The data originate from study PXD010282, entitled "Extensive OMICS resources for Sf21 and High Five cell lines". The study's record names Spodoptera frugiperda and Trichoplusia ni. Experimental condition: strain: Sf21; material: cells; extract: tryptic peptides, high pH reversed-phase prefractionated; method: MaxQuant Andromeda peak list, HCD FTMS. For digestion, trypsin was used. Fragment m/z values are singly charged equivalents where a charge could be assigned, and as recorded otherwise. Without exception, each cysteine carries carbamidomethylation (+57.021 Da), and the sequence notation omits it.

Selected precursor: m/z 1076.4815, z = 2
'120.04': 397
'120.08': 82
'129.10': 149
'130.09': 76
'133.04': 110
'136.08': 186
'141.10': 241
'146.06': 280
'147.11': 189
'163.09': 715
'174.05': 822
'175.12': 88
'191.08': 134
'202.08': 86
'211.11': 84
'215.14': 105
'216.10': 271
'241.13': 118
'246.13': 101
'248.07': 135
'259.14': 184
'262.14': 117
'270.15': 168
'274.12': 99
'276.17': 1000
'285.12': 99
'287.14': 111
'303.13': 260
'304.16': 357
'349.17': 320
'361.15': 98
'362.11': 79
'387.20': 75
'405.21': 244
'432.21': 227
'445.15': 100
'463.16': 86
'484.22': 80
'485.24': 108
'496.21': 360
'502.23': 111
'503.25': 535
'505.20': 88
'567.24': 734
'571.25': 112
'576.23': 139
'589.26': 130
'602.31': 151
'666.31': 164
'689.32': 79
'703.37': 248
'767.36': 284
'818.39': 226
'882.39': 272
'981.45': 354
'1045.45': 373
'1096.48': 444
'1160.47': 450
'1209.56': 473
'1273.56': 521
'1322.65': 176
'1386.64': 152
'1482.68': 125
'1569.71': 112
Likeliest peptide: W[Trp->Kynurenin]ITNSCILDYDTVAM[Oxidation]SDK (90%)
PTMs: oxidation to kynurenine on W1 and oxidation on M15
Calculated monoisotopic mass: 2150.9500 Da
Bonds covered: 15 of 17
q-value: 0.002
Observed mass: 2150.948 Da
Residues whose order the peaks leave open: N4-C6
Matched peaks:
y1-H2O: 129.10
y1-NH3: 130.09
C(cam) immonium: 133.04
Y immonium: 136.08
y1: 147.11
a1: 163.09
int. NS: 202.08
int. IT: 215.14
int. TN: 216.10
int. CI-CO: 246.13
int. SC: 248.07
y2: 262.14
int. CI: 274.12
a2: 276.17
int. TNS-H2O: 285.12
int. TNS: 303.13
b2: 304.16
y3: 349.17
int. SCI: 361.15
b3-H2O: 387.20
b3: 405.21
y4-CH4SO: 432.21
int. TNSC: 463.16
y4: 496.21
b4-NH3: 502.23
y5-CH4SO: 503.25
y5: 567.24
b5-NH3: 589.26
y6-CH4SO: 602.31
y6: 666.31
y7-CH4SO: 703.37
y7: 767.36
y8-CH4SO: 818.39
y8: 882.39
y17^2: 981.45
y9: 1045.45
y10-CH4SO: 1096.48
y10: 1160.47
y11-CH4SO: 1209.56
y11: 1273.56
y12-CH4SO: 1322.65
y12: 1386.64
y13-CH4SO: 1482.68
y14-CH4SO: 1569.71